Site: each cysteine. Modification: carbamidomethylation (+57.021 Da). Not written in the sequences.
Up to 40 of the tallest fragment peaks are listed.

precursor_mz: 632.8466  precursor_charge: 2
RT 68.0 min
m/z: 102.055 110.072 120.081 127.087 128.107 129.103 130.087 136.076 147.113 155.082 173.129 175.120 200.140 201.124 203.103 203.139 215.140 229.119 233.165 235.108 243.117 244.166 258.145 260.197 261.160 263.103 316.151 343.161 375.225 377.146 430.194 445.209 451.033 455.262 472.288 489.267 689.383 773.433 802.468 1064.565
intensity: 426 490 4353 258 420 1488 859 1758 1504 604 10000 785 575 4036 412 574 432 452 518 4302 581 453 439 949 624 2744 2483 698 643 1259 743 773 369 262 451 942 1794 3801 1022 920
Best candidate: SLDFLSLNDLK [99%]
Modifications: none | Chemical formula: C57H93N13O19 | Monoisotopic mass: 1263.6711 Da | Precursor mass error: +6.0 ppm | Share of listed intensity explained: 74% | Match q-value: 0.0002 | From protein: N-acetylneuraminate lyase (K9K486) | Location: 214-224 | Species: Equus caballus | Precursor neutral mass: 1263.679 Da
Ion assignments: 173.129 a2+, 120.081 immonium F, 235.108 internal DF-CO, 201.124 b2+, 263.103 internal DF, 316.151 b3+, 689.383 y6+, 147.113 y1+, 129.103 y1-H2O+, 802.468 y7+, 260.197 y2+, 489.267 y4+, 1064.565 y9+, 130.087 y1-NH3+, 445.209 b4-H2O+, 430.194 internal SLND, 343.161 internal LND, 375.225 y3+, 261.160 internal FL, 233.165 internal FL-CO, 229.119 internal LD

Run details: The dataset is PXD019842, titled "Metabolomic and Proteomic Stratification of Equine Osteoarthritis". The sample was sourced from Equus caballus. Sample conditions: material: synovial fluid; extract: ProteoMiner depleted. Enzyme used for proteolysis: trypsin. The instrument was Q Exactive.